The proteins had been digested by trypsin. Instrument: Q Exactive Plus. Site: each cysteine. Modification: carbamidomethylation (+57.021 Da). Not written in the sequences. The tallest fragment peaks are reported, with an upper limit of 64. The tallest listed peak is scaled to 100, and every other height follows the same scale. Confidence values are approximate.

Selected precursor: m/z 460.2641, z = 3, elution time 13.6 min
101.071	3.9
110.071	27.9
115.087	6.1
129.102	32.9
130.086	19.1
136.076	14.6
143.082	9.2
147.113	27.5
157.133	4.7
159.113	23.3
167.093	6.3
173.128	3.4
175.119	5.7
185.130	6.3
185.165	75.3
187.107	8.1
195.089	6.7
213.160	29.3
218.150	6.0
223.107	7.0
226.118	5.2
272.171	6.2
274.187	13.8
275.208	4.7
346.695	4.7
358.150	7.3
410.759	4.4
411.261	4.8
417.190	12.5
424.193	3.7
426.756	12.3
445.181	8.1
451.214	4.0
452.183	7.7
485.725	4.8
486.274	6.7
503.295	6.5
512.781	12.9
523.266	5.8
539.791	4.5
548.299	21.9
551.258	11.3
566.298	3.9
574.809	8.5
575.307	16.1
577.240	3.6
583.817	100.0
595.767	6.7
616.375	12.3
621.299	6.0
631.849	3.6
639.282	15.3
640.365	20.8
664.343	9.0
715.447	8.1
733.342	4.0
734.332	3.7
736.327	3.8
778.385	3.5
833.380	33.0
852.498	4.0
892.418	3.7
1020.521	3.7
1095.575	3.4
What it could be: {"VLAAGDHVINNKK": "99%"}
Calculated monoisotopic mass: 1377.7728 Da | Intensity explained: 63%
Fragment matches:
mz,ion
110.071,Imm-H
115.087,internal-AA-CO
129.102,y1-H2O
130.086,y1-NH3
143.082,internal-AA
147.113,y1
157.133,internal-LA-CO
185.130,internal-LA
185.165,a2
213.160,b2
275.208,y2
426.756,y7^2
486.274,y4-NH3
503.295,y4
512.781,y9^2
539.791,y10-NH3^2
548.299,y10^2
574.809,y11-H2O^2
575.307,y11-NH3^2
583.817,y11^2
616.375,y5
631.849,y12-NH3^2
640.365,y12^2
664.343,b7
715.447,y6
852.498,y7